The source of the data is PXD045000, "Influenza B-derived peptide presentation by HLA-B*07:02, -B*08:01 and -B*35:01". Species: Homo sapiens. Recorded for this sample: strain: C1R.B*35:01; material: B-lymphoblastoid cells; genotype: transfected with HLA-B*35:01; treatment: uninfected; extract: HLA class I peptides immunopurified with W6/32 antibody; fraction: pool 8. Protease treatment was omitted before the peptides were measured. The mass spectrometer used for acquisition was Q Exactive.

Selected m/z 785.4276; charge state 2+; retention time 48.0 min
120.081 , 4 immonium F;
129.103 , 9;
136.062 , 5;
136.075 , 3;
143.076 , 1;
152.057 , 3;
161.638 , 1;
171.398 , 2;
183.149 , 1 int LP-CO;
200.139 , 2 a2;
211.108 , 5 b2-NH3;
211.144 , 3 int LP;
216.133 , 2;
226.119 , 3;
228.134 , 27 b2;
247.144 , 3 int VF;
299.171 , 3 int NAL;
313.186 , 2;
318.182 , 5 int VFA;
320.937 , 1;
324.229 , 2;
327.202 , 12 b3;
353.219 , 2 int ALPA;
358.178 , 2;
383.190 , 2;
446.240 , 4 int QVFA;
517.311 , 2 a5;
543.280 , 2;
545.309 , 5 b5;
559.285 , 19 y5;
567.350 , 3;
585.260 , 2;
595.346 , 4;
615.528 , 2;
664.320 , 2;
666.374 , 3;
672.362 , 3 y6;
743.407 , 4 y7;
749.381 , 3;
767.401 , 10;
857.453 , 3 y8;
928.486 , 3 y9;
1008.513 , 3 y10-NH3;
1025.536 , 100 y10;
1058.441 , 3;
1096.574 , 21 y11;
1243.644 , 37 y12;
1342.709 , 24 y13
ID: VQVFAPANALPARSE (99%)
Modifications: none; Precursor error: +6.1 ppm; Backbone bonds with an ion: 9 of 14; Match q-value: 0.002